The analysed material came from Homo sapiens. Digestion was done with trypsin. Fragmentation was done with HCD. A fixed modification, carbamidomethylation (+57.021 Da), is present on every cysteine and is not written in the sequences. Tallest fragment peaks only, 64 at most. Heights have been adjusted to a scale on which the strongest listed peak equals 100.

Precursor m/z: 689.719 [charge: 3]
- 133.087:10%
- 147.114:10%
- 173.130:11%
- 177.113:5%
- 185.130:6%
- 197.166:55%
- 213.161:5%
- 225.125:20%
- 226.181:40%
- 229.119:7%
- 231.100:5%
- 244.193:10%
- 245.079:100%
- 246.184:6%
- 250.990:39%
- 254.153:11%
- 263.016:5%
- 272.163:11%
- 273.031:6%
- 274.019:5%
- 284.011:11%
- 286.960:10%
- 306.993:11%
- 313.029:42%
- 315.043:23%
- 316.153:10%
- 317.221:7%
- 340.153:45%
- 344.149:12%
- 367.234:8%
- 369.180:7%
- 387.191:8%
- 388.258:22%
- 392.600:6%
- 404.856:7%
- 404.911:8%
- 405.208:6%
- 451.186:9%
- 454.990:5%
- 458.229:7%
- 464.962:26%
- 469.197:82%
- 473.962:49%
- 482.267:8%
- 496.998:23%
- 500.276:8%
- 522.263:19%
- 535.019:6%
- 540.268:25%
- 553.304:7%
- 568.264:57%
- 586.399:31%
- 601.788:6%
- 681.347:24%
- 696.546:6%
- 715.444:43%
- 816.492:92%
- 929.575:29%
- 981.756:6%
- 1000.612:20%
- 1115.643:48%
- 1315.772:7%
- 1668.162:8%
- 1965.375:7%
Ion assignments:
y1	147.114
y2	246.184
y3	317.221
y4	388.258
y6	586.399
y7	715.444
y8	816.492
y9	929.575
y10	1000.612
y11	1115.643
y13	1315.772
b2	225.125
b3	340.153
b4	469.197
b5	568.264
b6	681.347
b4-H2O	451.186
a5	540.268
int. LA	185.130
int. VL	213.161
int. LD	229.119
int. TE	231.100
int. DE	245.079
int. LAS-H2O	254.153
int. LAS	272.163
int. SID	316.153
int. DEV	344.149
int. ASID	387.191
Proposed peptide: [Gln->pyro-Glu]-QLDEVLASIDALTEVVAAVK (0.99)
PTMs: cyclisation to pyroglutamate on the N-terminus
Elemental formula: C92H155N21O32
Monoisotopic mass: 2066.1147 Da
Bonds covered: 16 of 19
Protein match: 2-Hydroxyacid oxidase 2 (HAO2, Q9NYQ3)
Protein's organism: Homo sapiens
Precursor neutral mass: 2066.135 Da
Order taken from the database: Q1-L2, S8-I9